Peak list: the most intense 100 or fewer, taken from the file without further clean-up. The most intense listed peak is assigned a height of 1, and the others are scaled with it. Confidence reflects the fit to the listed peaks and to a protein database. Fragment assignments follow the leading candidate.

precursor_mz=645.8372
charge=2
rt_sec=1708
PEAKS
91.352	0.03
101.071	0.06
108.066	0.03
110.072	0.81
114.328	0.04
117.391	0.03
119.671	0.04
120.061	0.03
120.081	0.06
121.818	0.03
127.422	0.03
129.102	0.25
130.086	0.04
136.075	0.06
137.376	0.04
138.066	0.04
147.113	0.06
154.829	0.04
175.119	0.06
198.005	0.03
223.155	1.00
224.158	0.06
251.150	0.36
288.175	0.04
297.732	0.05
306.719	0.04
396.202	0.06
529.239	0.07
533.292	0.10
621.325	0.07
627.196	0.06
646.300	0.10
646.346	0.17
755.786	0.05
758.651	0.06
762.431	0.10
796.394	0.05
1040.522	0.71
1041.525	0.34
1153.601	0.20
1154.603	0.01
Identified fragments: 147.113 y1 | 533.292 y5 | 762.431 y7 | 1040.522 y9 | 1153.601 y10 | 251.150 b2 | 529.239 b4 | 129.102 y1-H2O | 130.086 y1-NH3 | 396.202 b3-H2O | 223.155 a2 | 110.072 H immonium | 136.075 Y immonium | 224.158 a2 isotope | 1041.525 y9 isotope | 1154.603 y10 isotope
Match: HIYDTKLGTDK
Estimated probability: 99%
Close rivals: none
Bond coverage: 5 of 10
From protein: Calponin-2 (CNN2, Q99439)
Position in protein: 229-239
Organism: Homo sapiens
Order not shown by the fragments: Y3-D4, T5-K6, L7-D10

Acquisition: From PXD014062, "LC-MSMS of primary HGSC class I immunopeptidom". In terms of species, the sample is from Homo sapiens. Sample details: material: ovarian tumor tissue; clinical group: high-grade serous ovarian carcinoma; extract: MHC class I immunoprecipitated peptides (W6/32). Digestion: none; peptides measured without protease treatment. Spectrometer: Q Exactive HF.